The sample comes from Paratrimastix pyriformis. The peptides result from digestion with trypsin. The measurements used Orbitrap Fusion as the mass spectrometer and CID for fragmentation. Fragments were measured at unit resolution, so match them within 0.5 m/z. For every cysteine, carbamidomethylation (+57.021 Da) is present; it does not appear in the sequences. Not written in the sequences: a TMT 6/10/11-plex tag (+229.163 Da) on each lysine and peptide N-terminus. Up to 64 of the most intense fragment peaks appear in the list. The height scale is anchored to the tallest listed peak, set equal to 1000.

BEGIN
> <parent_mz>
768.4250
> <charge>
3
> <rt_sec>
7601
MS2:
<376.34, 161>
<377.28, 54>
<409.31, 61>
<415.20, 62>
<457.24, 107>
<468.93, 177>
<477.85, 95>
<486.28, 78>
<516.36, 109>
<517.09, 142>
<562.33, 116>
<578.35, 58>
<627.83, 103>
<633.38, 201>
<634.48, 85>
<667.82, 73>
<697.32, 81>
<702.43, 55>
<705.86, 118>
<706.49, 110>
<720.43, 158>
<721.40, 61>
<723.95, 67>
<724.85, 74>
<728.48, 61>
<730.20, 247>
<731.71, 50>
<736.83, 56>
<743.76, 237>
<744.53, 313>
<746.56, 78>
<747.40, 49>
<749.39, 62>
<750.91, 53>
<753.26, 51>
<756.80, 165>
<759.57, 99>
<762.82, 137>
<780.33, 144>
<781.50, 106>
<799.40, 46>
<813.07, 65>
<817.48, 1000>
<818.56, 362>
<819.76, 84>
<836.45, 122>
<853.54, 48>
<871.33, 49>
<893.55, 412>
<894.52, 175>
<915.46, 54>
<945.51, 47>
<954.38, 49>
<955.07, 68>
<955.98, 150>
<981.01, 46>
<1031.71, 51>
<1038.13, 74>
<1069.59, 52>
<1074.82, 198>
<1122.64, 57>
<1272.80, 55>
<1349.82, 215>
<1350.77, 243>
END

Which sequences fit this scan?
1. NAAFFLPMLDHPSASVK (secure)

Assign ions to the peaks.
376.34: y1; 377.28: y1 iso1; 409.31: y6^2; 415.20: b2; 457.24: y2-H2O; 477.85: y7^2; 486.28: b3; 562.33: y3; 633.38: y4 or b4; 697.32: y11-NH3^2 or y11-H2O^2; 702.43: y5-H2O; 705.86: y11^2; 720.43: y5; 721.40: y5 iso1; 743.76: b11^2; 780.33: b5; 799.40: y6-H2O; 817.48: y6; 818.56: y6 iso1; 893.55: b6; 894.52: b6 iso1; 945.51: y15^2; 955.98: b16-NH3^2 or b16-H2O^2; 1069.59: y8; 1349.82: b10

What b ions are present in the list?
b2, b3, b5, b6, b10 and b11.

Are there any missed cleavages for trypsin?
There are none.